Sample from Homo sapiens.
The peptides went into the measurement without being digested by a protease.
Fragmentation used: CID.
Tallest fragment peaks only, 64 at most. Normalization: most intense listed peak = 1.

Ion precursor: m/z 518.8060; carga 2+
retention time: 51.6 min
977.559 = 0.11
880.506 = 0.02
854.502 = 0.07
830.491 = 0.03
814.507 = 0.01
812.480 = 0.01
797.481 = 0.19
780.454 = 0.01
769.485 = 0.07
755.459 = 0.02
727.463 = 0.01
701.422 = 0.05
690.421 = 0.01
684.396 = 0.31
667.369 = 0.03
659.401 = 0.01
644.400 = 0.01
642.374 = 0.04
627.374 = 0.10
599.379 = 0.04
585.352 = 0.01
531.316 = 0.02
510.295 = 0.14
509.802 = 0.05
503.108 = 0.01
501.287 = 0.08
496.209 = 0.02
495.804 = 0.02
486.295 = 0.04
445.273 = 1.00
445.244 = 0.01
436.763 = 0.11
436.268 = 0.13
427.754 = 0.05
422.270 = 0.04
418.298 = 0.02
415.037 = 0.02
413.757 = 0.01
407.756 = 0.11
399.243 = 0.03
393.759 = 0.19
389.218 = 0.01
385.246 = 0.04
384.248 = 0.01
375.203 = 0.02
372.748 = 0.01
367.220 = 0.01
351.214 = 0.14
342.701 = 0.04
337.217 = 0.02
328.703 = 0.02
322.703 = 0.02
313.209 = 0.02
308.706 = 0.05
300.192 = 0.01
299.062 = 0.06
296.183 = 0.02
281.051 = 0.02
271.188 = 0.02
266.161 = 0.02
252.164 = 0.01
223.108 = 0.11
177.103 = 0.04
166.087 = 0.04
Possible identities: {"RRAFIGIGF": "99%"}
Molecular formula: C49H77N15O10; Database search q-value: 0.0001; Protein: Adaptin ear-binding coat-associated protein 2 (NECAP2, Q9NVZ3); Residues: 101-109; Organism: Homo sapiens; Measured neutral mass: 1035.597 Da
Marked peaks: 166.087 is y1, 223.108 is y2, 266.161 is b4²⁺, 296.183 is b2-NH3, 313.209 is b2, 322.703 is b5²⁺, 342.701 is b6-NH3²⁺, 351.214 is b6²⁺, 367.220 is b3-NH3, 375.203 is y4-H2O, 384.248 is b3, 389.218 is internal-AFIG, 399.243 is b7-NH3²⁺, 407.756 is b7²⁺, 427.754 is b8-NH3²⁺, 436.268 is b8²⁺, 509.802 is parent-H2O²⁺, 510.295 is parent-NH3²⁺, 531.316 is b4, 627.374 is b5-NH3, 644.400 is b5, 684.396 is b6-NH3, 701.422 is b6, 797.481 is b7-NH3, 814.507 is b7, 854.502 is b8-NH3, 880.506 is y8